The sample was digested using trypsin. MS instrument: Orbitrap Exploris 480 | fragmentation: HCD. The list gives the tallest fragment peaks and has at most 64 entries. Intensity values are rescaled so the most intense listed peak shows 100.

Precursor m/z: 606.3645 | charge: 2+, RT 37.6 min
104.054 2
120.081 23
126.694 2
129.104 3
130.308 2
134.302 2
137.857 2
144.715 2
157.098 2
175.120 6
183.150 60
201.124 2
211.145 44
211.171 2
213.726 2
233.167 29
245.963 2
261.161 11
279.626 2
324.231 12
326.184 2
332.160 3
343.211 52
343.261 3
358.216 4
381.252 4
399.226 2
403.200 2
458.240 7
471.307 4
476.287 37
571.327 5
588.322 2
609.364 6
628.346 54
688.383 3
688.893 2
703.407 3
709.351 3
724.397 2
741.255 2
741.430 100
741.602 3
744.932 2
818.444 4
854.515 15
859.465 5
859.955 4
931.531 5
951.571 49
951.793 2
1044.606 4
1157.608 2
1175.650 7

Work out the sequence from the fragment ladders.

Neutral mass 1210.714 Da (precursor m/z 606.3645, 2+).

y ions in order from the C-terminus, measured from water plus a proton (19.018):
y1 175.120: +156.102 = R
y3 343.211: +168.091 = maybe A + P; order not shown
y4 458.240: +115.029 = D
y5 571.327: +113.087 = L/I
y6 628.346: +57.019 = G
y7 741.430: +113.084 = L/I
y8 854.515: +113.085 = L/I
y9 951.571: +97.056 = P
What is left from the last y ion to MH+: 260.15 = maybe F + L/I; order not shown

b series, read from the N-terminus, beginning at a proton (1.007):
b2 261.161: +260.154 = maybe F + L/I; order not shown
b3 358.216: +97.055 = P

Reading, N- to C-terminus: [260.154]PLLGLD[168.091]R (unresolved stretches are given as masses). I and L are not distinguished.

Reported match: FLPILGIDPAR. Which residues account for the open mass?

Gap 260.154 -> FL (260.152)
Gap 168.091 -> PA (168.090)
Calculated mass 1210.707 Da; observed 1210.714 Da.

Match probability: 0.99
Fragment matches: 175.12: y1+ | 343.21: y3+ | 458.24: y4+ | 571.33: y5+ | 628.35: y6+ | 741.43: y7+ | 854.52: y8+ | 951.57: y9+ | 476.29: y9++ | 261.16: b2+ | 358.22: b3+ | 326.18: y3-NH3+ | 724.40: y7-NH3+ | 233.17: a2+ | 183.15: int LP-CO | 211.15: int LP | 324.23: int LPI | 381.25: int PILG | 399.23: int LGID | 609.36: int PILGID | 120.08: imm F
Likely interfering peptide: VGGDISIMLLDKASLER (3+), giving 157.10: b2+ | 818.44: y7+ | 931.53: y8+ | 1044.61: y9+ | 1175.65: y10+